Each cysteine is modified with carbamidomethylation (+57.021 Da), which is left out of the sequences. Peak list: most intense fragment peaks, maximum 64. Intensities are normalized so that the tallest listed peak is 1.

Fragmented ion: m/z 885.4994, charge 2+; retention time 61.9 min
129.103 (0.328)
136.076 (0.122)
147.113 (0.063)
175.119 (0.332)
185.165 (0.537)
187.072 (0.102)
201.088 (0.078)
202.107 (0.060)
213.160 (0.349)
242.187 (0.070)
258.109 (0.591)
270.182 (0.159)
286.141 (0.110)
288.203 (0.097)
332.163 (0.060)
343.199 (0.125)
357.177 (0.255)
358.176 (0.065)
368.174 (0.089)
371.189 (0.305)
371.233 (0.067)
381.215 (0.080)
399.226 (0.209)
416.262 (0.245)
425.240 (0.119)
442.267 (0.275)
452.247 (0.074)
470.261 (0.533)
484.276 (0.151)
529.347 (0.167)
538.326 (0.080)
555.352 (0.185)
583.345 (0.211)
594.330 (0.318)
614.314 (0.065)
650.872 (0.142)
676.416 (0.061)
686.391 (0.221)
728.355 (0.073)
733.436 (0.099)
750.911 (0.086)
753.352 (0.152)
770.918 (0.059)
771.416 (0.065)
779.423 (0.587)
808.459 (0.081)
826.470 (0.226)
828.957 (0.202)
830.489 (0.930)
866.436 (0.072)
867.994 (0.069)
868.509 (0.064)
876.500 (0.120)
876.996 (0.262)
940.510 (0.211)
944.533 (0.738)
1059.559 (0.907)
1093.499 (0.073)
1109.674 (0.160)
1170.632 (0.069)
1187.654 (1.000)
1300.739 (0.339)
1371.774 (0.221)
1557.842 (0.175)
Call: LVGEAIKDNPGFIQLR, 99%
Error: +0.4 ppm
Bonds covered: 15 of 15
Species: Ectocarpus siliculosus
Precursor neutral mass: 1768.984 Da
Order not fixed by the main ion series: none
Matched peaks: y1 175.119, y2 288.203, y3 416.262, y4 529.347, y5 676.416, y6 733.436, y7 830.489, y8 944.533, y9 1059.559, y10 1187.654, y10^2 594.330, y11 1300.739, y11^2 650.872, y12 1371.774, y12^2 686.391, y13^2 750.911, y14 1557.842, y14^2 779.423, y15^2 828.957, b2 213.160, b3 270.182, b4 399.226, b5 470.261, b6 583.345, b8 826.470, b9 940.510, y10-NH3 1170.632, b4-H2O 381.215, b5-H2O 452.247, b8-H2O 808.459, a2 185.165, a3 242.187, a5 442.267, a6 555.352, precursor-H2O^2 876.500, internal-GE 187.072, internal-EA 201.088, internal-GEA 258.109, internal-VGE 286.141, internal-VGEA 357.177

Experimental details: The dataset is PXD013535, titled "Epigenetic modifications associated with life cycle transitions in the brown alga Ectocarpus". The sample is from Ectocarpus siliculosus. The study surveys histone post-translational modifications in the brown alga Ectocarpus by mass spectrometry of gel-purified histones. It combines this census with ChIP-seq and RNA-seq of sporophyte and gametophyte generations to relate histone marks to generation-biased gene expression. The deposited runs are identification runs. The sample: strain: Ec32; material: histones from isolated nuclei; extract: acid-extracted histones, SDS-PAGE gel band, protease digest. Digested with trypsin. Setup: Q Exactive HF-X, HCD.